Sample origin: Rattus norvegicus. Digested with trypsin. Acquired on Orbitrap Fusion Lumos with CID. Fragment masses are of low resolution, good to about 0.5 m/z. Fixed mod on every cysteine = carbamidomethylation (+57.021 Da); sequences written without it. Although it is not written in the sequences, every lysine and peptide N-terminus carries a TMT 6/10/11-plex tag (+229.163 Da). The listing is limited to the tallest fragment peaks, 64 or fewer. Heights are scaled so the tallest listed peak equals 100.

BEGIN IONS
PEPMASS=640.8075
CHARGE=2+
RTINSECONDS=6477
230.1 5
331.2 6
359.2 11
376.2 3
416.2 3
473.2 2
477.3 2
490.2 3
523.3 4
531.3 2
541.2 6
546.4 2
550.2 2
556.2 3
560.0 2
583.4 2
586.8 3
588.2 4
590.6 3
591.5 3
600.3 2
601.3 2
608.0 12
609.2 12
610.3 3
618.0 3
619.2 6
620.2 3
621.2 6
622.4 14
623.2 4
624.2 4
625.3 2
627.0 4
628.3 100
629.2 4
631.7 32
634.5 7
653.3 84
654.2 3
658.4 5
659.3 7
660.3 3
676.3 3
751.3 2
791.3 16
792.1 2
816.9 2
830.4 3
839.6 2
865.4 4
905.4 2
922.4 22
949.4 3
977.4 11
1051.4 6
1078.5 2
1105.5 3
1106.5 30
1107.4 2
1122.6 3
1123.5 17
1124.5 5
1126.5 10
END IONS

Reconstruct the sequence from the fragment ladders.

The uncharged mass of the precursor at m/z 640.8075 (2+) is 1279.600 Da.

Series: y; read from: C-terminus; start: water plus a proton (19.018):
y(n) 490.2: +471.2 = a gap that may be K(+229.16) + N (this step gives no order)
y(n) 653.3: +163.1 = Y
y(n) 865.4: +212.1 = a gap that may be D + P, or L/I + V (this step gives no order)
y(n) 922.4: +57.0 = G
Last y -> MH+ (whole peptide): 358.2 = E with the terminal +229.16

b series from the N-terminal end, starting value H+ (1.007):
b1 359.2: +358.2 = E with the terminal +229.16
b2 416.2: +57.0 = G
b4 628.3: +212.1 = a gap that may be D + P, or L/I + V (this step gives no order)
b5 791.3: +163.0 = Y
b6 977.4: +186.1 = W
b7 1106.5: +129.1 = E
From the final b ion to the whole peptide (MH+ minus water): 156.1 = R

These steps get as far as EG(212.1 Da)YWER, leaving the gaps open.

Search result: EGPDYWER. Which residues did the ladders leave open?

The gap of 212.1 is PD, calculated 212.080.
Calculated mass 1279.604 Da; observed 1279.600 Da.

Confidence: 0.98
Marked peaks: 331.2 [a1] | 359.2 [b1] | 416.2 [b2] | 473.2 [y3-NH3] | 490.2 [y3] | 600.3 [a4] | 628.3 [b4] | 629.2 [b4 M+1] | 631.7 [parent-H2O 2+] | 653.3 [y4] | 654.2 [y4 M+1] | 751.3 [y5-NH3] | 791.3 [b5] | 865.4 [y6] | 905.4 [y7-NH3] | 922.4 [y7] | 977.4 [b6] | 1078.5 [a7] | 1106.5 [b7] | 1107.4 [b7 M+1]